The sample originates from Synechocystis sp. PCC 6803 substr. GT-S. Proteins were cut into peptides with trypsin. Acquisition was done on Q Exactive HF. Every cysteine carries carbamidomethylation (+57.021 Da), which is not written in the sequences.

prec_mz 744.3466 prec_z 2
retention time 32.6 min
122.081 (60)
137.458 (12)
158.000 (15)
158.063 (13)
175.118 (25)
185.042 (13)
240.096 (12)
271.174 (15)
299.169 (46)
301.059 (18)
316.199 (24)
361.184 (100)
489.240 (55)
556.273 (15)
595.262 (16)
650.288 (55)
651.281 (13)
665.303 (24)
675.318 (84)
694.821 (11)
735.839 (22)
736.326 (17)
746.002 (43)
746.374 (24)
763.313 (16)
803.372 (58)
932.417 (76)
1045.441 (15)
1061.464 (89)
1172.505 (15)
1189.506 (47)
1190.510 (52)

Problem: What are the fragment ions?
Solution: y1 (175.12), y3 (361.18), y4 (489.24), y5 (675.32), y6 (803.37), y7 (932.42), y8 (1061.46), y9 (1189.51), y9(2+) (595.26), b3 (299.17), b5 (556.27), y9-NH3 (1172.51), y10-H2O(2+) (650.29), a3 (271.17), p-NH3(2+) (735.84), y9 M+1 (1190.51)

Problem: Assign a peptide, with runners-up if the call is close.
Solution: LGQQEEQWQGER
Probability: 0.99

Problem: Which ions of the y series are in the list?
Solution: y1, y3, y4, y5, y6, y7, y8 and y9.

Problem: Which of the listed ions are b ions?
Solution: b3 and b5.

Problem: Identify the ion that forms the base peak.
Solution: Identity of m/z 361.184: y3 - the last 3 residues (GER), charge 1+.

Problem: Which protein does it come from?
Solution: DNA ligase (lig, P73196), residues 264 to 275.